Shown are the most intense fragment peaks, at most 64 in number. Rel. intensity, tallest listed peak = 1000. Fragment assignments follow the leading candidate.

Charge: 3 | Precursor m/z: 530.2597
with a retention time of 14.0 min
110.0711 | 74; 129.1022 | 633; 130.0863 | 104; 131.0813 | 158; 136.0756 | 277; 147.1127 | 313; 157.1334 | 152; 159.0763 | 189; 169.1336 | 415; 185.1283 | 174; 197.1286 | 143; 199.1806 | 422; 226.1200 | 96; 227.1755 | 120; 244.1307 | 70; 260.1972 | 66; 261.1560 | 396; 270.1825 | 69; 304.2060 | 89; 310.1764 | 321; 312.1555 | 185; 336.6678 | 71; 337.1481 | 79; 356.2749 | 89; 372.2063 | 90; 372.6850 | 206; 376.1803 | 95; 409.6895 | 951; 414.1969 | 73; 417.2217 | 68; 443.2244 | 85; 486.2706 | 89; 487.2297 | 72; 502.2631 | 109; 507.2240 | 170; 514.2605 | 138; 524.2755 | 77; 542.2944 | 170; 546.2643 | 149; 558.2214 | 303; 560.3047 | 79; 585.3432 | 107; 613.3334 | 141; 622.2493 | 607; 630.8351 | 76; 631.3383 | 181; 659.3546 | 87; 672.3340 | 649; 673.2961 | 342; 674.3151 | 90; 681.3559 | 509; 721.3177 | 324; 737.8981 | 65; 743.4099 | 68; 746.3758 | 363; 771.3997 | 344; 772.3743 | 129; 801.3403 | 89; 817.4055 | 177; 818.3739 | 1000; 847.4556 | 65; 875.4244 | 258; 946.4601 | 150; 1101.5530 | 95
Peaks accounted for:
129.1022 y1-18
130.0863 y1-17
131.0813 y2^2
147.1127 y1
159.0763 b2
169.1336 int. VP-28
197.1286 int. VP
244.1307 y2-17
261.1560 y2
312.1555 int. PVD
336.6678 b7^2
376.1803 y3
409.6895 y7^2
414.1969 int. QEGV
443.2244 int. KQEG
486.2706 b5
507.2240 y4
558.2214 int. PVDMD
622.2493 y5
672.3340 b7
721.3177 y6
743.4099 a8
771.3997 b8
801.3403 y7-17
818.3739 y7
Rank 1: SAAKQEGVPVDMDNK [99%]
PTMs: none
Chemical formula: C65H109N19O25S
Calculated mass: 1587.7563 Da
Precursor error: +0.6 ppm
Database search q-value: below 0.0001
From protein: Cytochrome c class I (Celly_1057, F0RET1)

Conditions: Species in the dataset: Cellulophaga lytica and Pseudosulfitobacter pseudonitzschiae. Recorded for this sample: material: cells from agar colonies; medium: RMAR agar (1.2% agar). The digest was prepared with trypsin. Fragmentation: HCD; instrument: Orbitrap Exploris 480.